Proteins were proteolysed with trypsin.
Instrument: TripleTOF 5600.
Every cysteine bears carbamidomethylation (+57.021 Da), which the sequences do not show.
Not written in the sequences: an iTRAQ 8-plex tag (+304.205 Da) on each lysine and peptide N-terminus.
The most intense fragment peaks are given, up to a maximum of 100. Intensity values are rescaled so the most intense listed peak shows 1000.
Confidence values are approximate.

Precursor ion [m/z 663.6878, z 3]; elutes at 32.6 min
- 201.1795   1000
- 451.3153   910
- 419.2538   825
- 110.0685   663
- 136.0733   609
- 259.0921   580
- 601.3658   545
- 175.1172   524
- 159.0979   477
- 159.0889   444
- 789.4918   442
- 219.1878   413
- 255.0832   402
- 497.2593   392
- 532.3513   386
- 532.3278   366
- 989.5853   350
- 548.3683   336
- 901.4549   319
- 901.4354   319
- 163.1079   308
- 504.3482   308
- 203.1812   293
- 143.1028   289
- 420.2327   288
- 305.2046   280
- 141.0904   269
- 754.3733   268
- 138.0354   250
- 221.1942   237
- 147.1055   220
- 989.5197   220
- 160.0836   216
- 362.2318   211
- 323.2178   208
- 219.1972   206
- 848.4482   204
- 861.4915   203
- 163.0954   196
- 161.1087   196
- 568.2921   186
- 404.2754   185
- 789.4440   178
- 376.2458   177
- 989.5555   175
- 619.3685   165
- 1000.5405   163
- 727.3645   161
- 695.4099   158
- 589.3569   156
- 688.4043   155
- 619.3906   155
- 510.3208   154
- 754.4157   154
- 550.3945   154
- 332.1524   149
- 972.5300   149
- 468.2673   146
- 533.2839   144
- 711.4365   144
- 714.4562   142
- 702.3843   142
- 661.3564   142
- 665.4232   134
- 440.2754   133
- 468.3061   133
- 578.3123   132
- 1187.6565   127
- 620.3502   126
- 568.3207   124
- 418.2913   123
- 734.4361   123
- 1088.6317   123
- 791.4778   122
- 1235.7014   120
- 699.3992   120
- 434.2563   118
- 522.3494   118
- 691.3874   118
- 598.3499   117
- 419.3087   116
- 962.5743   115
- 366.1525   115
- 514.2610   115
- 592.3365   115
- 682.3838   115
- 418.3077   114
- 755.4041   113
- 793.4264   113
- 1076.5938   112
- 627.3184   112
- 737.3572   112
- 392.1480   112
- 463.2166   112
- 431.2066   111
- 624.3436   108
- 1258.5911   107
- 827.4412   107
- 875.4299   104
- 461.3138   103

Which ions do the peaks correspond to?
Imm-H	110.07
Imm-W	159.09
y1	175.12
b1	419.25
y4	497.26
a2	504.35
y5	568.29
b3-H2O	601.37
b3	619.37
b4-H2O	714.46
y6-NH3	737.36
y6	754.37
b5	789.49
y7	901.44
b7-NH3	972.53
b7	989.56
b8	1088.63
b9	1235.70

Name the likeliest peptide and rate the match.
NLSLGAEVFWAGQHR [99%]